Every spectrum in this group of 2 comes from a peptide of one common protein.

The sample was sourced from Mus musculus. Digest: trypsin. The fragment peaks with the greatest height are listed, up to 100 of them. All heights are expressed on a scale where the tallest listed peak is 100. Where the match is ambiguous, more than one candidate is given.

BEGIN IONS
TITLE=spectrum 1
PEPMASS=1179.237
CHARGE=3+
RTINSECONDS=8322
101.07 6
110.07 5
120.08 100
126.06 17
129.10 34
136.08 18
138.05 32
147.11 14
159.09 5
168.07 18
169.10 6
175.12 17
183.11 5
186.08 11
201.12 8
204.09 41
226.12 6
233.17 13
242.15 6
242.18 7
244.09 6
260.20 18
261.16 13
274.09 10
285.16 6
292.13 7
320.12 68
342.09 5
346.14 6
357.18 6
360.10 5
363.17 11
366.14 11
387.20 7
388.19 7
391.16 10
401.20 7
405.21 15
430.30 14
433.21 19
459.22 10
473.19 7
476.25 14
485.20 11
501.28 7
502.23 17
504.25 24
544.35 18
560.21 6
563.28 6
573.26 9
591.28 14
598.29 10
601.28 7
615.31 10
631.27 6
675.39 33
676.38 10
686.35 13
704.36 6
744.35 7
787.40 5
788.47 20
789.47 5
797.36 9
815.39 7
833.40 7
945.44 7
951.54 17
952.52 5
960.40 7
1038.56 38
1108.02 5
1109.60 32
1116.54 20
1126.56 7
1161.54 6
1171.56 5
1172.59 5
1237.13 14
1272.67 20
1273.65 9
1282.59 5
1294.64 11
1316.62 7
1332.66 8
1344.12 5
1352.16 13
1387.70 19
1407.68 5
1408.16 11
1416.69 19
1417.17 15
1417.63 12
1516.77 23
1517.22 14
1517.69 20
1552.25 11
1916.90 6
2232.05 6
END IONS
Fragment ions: 147.11: y1; 260.20: y2; 430.30: y4; 544.35: y5; 675.39: y6; 788.47: y7; 951.54: y8; 1038.56: y9; 1109.60: y10; 1272.67: y11; 1387.70: y12; 1916.90: y17; 2232.05: y20; 1116.54: y20^2+; 1237.13: y22^2+; 1294.64: y23^2+; 1352.16: y24^2+; 1416.69: y25^2+; 1552.25: y28^2+; 320.12: b3; 433.21: b4; 504.25: b5; 591.28: b6; 704.36: b7; 833.40: b8; 129.10: y1-H2O; 242.18: y2-H2O; 1108.02: y20-NH3^2+; 1171.56: y21-H2O^2+; 1407.68: y25-H2O^2+; 1408.16: y25-NH3^2+; 573.26: b6-H2O; 686.35: b7-H2O; 815.39: b8-H2O; 292.13: a3; 405.21: a4; 476.25: a5; 563.28: a6; 169.10: int PA; 183.11: int SL-H2O; 201.12: int SL; 233.17: int FL-CO; 261.16: int FL; 285.16: int NGI; 342.09: int EN(+0.98)D-H2O; 360.10: int EN(+0.98)D; 401.20: int ASLE; 473.19: int LEN(+0.98)D; 101.07: imm. Q; 120.08: imm. F; 136.08: imm. Y
Candidate: GDFLASLEN(+0.98)DIKPAFGTNQEDYASYIMNGIIK
Confidence: 0.98

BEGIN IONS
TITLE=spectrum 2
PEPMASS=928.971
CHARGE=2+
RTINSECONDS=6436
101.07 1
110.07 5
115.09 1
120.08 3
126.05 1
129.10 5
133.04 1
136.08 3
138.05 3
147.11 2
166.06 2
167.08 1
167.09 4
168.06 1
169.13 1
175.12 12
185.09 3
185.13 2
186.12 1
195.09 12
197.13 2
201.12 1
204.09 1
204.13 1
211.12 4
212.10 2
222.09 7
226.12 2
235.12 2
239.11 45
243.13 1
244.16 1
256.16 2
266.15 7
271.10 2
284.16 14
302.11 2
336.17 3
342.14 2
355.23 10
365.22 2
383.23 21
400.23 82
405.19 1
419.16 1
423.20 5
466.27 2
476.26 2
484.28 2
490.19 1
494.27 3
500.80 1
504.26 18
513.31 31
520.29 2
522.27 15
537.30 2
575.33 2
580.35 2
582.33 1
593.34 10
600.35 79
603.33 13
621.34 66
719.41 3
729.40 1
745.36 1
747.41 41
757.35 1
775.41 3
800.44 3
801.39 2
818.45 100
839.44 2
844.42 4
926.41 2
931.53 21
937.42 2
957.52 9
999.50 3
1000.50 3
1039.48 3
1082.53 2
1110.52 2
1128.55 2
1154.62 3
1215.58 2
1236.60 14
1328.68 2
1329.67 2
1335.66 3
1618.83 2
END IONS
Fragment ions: 175.12: y1; 400.23: y3; 513.31: y4; 600.35: y5; 747.41: y6; 818.45: y7; 931.53: y8; 466.27: y8^2+; 1082.53: y9; 1236.60: y11; 1335.66: y12; 1618.83: y15; 239.11: b2; 336.17: b3; 423.20: b4; 522.27: b5; 621.34: b6; 775.41: b8; 1039.48: b10; 1110.52: b11; 582.33: y5-H2O; 800.44: y7-H2O; 405.19: b4-H2O; 504.26: b5-H2O; 603.33: b6-H2O; 211.12: a2; 494.27: a5; 593.34: a6; 169.13: int VP-CO; 185.09: int PS; 185.13: int IA; 197.13: int VP; 201.12: int SL; 226.12: int PQ; 235.12: int HP; 266.15: int PSV-H2O; 284.16: int PSV; 419.16: int PGC(+47.98)I; 490.19: int PGC(+47.98)IA; 537.30: int PSVVPG; 101.07: imm. Q; 110.07: imm. H; 120.08: imm. F
Candidate: THPSVVPGC(+47.98)IAFSLPQR
Confidence: 0.90

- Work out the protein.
  Vesicle-fusing ATPase (Nsf, P46460).

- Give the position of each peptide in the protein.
  THPSVVPGCIAFSLPQR (51-67), GDFLASLENDIKPAFGTNQEDYASYIMNGIIK (478-509).

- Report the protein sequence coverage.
  The peptides cover 49 of the 744 residues, i.e. 7%.